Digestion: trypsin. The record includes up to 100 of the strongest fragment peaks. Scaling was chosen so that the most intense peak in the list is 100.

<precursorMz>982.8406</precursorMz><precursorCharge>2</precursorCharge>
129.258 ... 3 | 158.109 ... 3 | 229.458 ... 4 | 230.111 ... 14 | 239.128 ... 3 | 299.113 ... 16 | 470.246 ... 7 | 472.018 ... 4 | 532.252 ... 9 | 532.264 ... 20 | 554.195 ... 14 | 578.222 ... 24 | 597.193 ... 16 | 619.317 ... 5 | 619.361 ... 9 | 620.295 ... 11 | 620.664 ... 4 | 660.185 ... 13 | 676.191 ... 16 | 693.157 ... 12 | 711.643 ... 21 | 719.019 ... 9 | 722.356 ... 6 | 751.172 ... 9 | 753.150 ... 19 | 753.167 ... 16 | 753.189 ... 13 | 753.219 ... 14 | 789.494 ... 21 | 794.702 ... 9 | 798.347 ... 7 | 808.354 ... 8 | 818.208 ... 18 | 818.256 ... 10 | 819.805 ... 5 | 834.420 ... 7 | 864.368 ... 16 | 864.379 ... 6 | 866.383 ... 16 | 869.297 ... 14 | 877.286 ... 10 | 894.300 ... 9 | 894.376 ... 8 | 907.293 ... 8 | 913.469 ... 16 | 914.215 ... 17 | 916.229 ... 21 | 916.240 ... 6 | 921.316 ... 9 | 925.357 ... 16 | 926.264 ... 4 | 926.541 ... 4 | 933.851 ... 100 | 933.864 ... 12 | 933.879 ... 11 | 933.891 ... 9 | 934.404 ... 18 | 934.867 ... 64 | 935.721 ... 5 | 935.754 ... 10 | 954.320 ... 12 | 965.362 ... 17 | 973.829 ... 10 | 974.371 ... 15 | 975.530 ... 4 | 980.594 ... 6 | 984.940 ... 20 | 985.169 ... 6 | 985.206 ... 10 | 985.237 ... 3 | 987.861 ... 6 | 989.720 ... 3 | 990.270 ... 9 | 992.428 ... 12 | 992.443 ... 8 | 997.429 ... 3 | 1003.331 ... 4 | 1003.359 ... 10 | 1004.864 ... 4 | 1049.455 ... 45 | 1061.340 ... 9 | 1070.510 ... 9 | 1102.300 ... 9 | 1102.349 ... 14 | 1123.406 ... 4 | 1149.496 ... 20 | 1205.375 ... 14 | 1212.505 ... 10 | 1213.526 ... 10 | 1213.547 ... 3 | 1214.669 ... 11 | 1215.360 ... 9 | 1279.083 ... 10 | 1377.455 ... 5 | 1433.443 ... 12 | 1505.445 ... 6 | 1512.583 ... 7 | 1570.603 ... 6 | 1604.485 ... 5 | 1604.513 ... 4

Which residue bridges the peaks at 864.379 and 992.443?
The step is 128.064; glutamine (Q) has residue mass 128.059 and matches it.

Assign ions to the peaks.
532.264: y5+, 864.379: y9+, 992.443: y10+ +Q, 1049.455: y11+ +G, 1212.505: y12+ +Y, 1512.583: y14+ +GY(ph), 954.320: y19++, 753.167: b8+, 916.229: b9+ +Y, 1215.360: b13+, 1433.443: b15+ +MS, 1604.485: b18+ +GGG, 819.805: y16-H3PO4++, 818.256: b9-H3PO4+, 1003.331: b11-H3PO4+, 933.851: p-H3PO4++, 973.829: p-H2O++

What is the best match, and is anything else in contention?
GGGGS(ph)GGY(ph)YGQGGMSGGGWR
Assignment confidence: 0.98
Alternative assignments: none